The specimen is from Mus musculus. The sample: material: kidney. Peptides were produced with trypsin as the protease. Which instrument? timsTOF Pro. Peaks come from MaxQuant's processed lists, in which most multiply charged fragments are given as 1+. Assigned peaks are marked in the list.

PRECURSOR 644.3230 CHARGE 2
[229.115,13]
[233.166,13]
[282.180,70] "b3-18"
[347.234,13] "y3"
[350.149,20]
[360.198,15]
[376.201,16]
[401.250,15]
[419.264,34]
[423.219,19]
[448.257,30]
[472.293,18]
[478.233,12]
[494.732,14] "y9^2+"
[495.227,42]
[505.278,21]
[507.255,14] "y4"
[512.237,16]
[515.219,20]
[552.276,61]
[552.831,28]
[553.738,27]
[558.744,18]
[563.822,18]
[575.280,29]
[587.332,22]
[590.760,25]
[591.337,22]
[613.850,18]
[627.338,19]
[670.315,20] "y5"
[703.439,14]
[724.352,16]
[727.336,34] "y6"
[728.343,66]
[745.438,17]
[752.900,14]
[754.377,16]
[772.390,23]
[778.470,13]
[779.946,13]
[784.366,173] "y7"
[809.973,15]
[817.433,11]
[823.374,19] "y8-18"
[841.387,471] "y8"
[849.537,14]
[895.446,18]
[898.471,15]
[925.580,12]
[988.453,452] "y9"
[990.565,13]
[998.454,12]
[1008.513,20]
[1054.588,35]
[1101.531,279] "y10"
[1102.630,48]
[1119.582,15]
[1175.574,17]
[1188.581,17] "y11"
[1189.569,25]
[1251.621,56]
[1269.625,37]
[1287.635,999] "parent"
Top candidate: VSLFGGGYC[+57.0215]ISK [0.99]
PTMs: carbamidomethylation on C9; Chemical formula: C58H90N14O17S; Theoretical neutral mass: 1286.6329 Da; Precursor mass error: -1.1 ppm; Protein match: Retinol dehydrogenase 16 (Rdh16, O54909); Position in protein: 169-180; Precursor neutral mass: 1286.631 Da; Order taken from the database: I10-K12